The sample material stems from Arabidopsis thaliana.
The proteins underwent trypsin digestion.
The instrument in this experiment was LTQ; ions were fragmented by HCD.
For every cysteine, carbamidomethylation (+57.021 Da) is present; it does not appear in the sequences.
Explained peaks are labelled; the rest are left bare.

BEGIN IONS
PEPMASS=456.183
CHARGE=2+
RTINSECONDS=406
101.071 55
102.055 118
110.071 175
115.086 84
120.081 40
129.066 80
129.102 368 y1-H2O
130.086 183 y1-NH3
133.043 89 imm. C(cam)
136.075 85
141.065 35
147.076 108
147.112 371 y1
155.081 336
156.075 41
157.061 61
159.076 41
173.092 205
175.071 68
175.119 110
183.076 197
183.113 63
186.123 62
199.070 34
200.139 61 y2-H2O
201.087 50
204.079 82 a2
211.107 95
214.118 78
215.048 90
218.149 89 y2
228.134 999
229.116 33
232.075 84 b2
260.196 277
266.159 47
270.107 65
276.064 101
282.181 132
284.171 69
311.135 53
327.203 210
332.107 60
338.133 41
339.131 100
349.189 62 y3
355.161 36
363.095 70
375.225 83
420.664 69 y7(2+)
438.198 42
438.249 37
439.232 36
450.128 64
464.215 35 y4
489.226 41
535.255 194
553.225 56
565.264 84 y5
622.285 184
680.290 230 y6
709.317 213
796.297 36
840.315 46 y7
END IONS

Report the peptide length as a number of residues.
A total of 8 residues.

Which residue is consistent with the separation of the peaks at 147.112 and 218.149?
Observed difference: 71.037. Matching residue: alanine (A). Residue mass: 71.037.

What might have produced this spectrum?
ACDTDMAK
P(correct): 99%
Runners-up: nothing close

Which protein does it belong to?
Delta-1-pyrroline-5-carboxylate synthase A (P5CSA, P54887), residues 522 to 529; it is shared, with other genes numbering 3.

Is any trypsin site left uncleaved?
Zero.

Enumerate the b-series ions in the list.
b2.